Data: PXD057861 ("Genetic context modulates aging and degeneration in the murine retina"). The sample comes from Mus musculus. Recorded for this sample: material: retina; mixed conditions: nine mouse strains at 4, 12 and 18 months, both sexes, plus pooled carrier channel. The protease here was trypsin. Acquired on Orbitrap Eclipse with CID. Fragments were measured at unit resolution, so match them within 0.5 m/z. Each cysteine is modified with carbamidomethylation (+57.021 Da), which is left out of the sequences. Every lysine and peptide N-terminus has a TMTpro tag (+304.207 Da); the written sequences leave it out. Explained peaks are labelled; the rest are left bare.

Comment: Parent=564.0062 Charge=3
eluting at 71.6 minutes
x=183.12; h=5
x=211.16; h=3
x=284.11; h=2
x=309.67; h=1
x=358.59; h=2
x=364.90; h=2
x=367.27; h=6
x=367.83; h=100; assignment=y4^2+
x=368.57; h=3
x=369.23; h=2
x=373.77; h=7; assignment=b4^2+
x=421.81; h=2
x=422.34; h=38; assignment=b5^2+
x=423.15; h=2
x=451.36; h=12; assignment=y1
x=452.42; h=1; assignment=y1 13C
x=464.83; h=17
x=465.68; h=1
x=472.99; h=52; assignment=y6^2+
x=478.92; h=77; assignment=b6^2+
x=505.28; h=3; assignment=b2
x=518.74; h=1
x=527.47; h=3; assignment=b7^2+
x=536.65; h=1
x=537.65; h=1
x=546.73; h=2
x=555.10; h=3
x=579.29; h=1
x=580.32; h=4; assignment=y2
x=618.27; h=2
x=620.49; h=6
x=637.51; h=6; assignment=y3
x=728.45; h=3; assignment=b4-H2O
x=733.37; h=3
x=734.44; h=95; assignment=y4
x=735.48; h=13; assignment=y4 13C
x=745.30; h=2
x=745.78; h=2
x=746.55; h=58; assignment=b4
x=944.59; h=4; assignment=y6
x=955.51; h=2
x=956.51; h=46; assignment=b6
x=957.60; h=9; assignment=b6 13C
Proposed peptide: AELQPLPGEK
Confidence: 99%
Modified residues: only the fixed ones
Chemical formula: C64[13C]14H130N14[15N]4O22
Bonds covered: 7 of 9
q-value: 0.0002
Source protein: Protein MGARP (Mgarp, Q8VI64)
Protein positions: 87-96
Precursor neutral mass: 1688.997 Da
Order not fixed by the main ion series: A1-E2, L3-Q4